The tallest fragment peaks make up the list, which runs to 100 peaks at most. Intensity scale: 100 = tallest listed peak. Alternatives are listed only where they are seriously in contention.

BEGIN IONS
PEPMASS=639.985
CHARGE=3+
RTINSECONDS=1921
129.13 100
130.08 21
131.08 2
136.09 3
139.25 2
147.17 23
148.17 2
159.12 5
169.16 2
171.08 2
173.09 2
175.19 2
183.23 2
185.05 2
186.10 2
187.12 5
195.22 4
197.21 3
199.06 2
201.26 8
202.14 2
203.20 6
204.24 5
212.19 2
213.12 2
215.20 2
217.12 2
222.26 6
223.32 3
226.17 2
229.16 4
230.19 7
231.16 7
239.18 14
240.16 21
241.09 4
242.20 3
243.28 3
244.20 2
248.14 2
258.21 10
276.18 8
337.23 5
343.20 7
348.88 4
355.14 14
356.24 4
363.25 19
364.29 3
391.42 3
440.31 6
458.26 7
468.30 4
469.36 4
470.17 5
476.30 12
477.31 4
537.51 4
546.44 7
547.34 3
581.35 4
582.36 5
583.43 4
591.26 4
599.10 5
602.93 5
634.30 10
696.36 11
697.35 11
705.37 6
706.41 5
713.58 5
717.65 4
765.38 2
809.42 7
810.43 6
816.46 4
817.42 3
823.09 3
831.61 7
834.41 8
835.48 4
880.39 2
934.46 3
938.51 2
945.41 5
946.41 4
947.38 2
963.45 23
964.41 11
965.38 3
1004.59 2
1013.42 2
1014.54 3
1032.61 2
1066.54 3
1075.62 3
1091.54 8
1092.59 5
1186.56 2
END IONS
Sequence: QKDLNDLKEENDLSEK (confident)
Monoisotopic mass: 1916.9327 Da
Explained intensity: 59%
Bond coverage: 10 of 15
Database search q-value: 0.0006
Residues whose order the peaks leave open: Q1-K2, D3-D6, N11-D12
Fragment ions: y1-H2O or b2++ at 129.13 | y1 at 147.17 | a2 at 229.16 | b2-H2O at 239.18 | b2-NH3 at 240.16 | y2-H2O at 258.21 | y2 at 276.18 | b3-NH3 at 355.14 | b3-NH3 iso1 at 356.24 | y3 at 363.25 | y3 iso1 at 364.29 | y4-H2O at 458.26 | b4-NH3 at 468.30 | y4 at 476.30 | y4 iso1 at 477.31 | y9++ at 546.44 | b5-H2O at 581.35 | b5-NH3 at 582.36 | y10++ at 602.93 | prec-H2O+++ at 634.30 | b6-H2O at 696.36 | y6 at 705.37 | b7-H2O at 809.42 | y14++ at 831.61 | y7 at 834.41 | y7 iso1 at 835.48 | y8 at 963.45 | y8 iso1 at 964.41 | b9-H2O at 1066.54 | y9 at 1091.54 | y9 iso1 at 1092.59

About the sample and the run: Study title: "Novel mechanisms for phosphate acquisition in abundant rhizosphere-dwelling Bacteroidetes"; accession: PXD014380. Derived from Flavobacterium sp. 316. The sample: strain: DSM2064 (UW101); treatment: phosphate deplete; dose: 50 µM KH2PO4; medium: Minimal A medium with glucose. The peptides result from digestion with trypsin. These spectra were measured on Orbitrap Fusion ETD. Fragments were measured at unit resolution, so match them within 0.5 m/z.